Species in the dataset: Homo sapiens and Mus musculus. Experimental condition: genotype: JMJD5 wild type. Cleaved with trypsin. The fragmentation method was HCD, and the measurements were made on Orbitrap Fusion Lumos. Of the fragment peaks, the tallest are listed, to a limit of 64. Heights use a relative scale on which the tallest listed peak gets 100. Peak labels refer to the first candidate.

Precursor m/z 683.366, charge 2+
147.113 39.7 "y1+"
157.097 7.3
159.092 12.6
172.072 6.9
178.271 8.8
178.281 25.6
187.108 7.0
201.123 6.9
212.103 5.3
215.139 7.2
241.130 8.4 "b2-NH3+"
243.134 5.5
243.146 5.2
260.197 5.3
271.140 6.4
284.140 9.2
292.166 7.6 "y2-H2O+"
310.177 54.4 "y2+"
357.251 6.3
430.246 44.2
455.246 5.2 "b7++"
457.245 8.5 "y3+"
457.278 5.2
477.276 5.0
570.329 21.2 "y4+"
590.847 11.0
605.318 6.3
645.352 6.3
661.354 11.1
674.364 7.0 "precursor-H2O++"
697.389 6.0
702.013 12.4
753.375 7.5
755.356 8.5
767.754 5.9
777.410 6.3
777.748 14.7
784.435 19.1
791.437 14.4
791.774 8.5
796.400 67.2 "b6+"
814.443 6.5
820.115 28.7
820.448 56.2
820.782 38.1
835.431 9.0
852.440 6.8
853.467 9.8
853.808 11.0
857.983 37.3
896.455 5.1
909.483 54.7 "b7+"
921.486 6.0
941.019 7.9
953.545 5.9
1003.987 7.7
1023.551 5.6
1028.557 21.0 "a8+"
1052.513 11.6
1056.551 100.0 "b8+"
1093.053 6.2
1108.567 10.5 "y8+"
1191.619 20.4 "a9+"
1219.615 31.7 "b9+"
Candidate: TRYIFDLFYK (99%)
Modified residues: none | Monoisotopic mass: 1364.7129 Da | Explained intensity: 44% | Backbone bonds with an ion: 5 of 9 | Protein's organism: Homo sapiens